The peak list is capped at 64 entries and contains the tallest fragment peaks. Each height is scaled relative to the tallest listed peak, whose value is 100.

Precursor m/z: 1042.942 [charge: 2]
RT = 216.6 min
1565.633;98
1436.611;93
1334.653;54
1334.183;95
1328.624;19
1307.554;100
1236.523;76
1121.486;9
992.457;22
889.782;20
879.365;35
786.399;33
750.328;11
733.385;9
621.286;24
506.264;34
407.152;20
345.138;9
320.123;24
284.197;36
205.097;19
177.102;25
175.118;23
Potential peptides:
* GFDSLEEADELEEDMLDK (99%)
PTMs: none
Formula: C87H133N19O38S
Intensity explained: 66%
Bond coverage: 13 of 17
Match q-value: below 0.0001
Protein: 2Fe-2S ferredoxin (fdx, Q88PK3)
Location: 58-75
Observed mass: 2083.869 Da
Explained peaks: y11 at 1307.554, y13 at 1565.633, y12 at 1436.611, y10 at 1236.523, y7 at 879.365, y4 at 506.264, a2 at 177.102, y5 at 621.286, b3 at 320.123, y8 at 992.457, b4 at 407.152, b2 at 205.097, y6 at 750.328, y9 at 1121.486

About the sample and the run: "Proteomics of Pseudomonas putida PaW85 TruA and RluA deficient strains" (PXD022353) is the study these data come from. The sample analysed here came from Pseudomonas putida KT2440. Experimental condition: strain: PaW85 (KT2440 isogenic); material: whole cells; genotype: wild type; medium: M9 glucose + casamino acids; time: mid-log phase. Proteins were proteolysed with trypsin. MS used: LTQ Orbitrap XL.